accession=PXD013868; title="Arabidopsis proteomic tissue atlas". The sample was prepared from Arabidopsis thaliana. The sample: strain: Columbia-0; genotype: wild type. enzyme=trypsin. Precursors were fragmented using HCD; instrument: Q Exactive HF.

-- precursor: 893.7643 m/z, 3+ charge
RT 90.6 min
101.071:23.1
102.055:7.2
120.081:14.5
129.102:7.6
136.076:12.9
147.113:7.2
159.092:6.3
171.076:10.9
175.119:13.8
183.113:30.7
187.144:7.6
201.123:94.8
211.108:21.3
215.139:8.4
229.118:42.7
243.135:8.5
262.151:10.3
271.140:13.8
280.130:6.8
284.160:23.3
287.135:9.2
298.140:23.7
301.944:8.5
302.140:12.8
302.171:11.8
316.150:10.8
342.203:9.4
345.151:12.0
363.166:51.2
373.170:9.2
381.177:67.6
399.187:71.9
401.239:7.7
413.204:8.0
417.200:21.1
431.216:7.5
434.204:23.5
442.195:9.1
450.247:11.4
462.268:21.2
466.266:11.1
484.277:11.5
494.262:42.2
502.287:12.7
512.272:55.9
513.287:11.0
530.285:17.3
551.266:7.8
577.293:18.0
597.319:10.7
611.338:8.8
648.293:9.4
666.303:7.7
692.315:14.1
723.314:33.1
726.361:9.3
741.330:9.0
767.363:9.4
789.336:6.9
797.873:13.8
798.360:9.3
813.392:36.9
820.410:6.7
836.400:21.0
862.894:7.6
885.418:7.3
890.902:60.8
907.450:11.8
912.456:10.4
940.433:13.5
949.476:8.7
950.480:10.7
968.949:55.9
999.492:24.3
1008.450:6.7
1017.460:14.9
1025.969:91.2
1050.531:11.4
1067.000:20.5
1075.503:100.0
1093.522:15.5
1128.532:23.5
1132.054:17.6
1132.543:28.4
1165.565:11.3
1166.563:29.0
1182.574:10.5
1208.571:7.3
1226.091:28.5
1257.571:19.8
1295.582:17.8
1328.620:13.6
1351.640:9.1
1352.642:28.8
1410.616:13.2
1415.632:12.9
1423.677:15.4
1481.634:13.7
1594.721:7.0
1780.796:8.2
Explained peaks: 175.12 y1 +R | 262.15 y2 +S | 462.27 y4 +TV | 577.29 y5 +D | 692.32 y6 +D | 820.41 y7 +K | 907.45 y8 +S | 1093.52 y9 +W | 1208.57 y10 +D | 1295.58 y11 +S | 648.29 y11^2 | 1410.62 y12 +D | 1481.63 y13 +A | 741.33 y13^2 | 1594.72 y14 +L | 797.87 y14^2 | 1780.80 y16 +GE | 890.90 y16^2 | 940.43 y17^2 +V | 968.95 y18^2 +G | 1025.97 y19^2 +N | 1075.50 y20^2 +V | 1132.05 y21^2 +I | 1182.57 y22^2 +T | 1226.09 y23^2 +S | 229.12 b2 +EV | 316.15 b3 +S | 417.20 b4 +T | 530.29 b5 +I | 1017.46 y19-NH3^2 | 1067.00 y20-NH3^2 | 211.11 b2-H2O | 298.14 b3-H2O | 399.19 b4-H2O | 512.27 b5-H2O | 611.34 b6-H2O | 726.36 b7-NH3 | 102.06 a1 | 201.12 a2 | 502.29 a5 | 187.14 int. TI-CO | 215.14 int. TI | 243.14 int. EL | 271.14 int. VNG | 284.16 int. STI-H2O | 302.17 int. STI | 401.24 int. VSTI | 159.09 Imm-W
Assignment: EVSTIVNGVGELADSDWSKDDTVSR
Match probability: 0.99
Bond coverage: 21 of 24
Order not fixed by the main ion series: E1-V2, G10-E11, T22-V23
Apparently also in the isolation window: FSQAWDTLLGDESSTK (2+), giving 147.11 y1 | 363.17 b3 | 434.20 b4 | 551.27 y5 | 723.31 y7 | 836.40 y8 | 1050.53 y10 | 1165.57 y11 | 1351.64 y12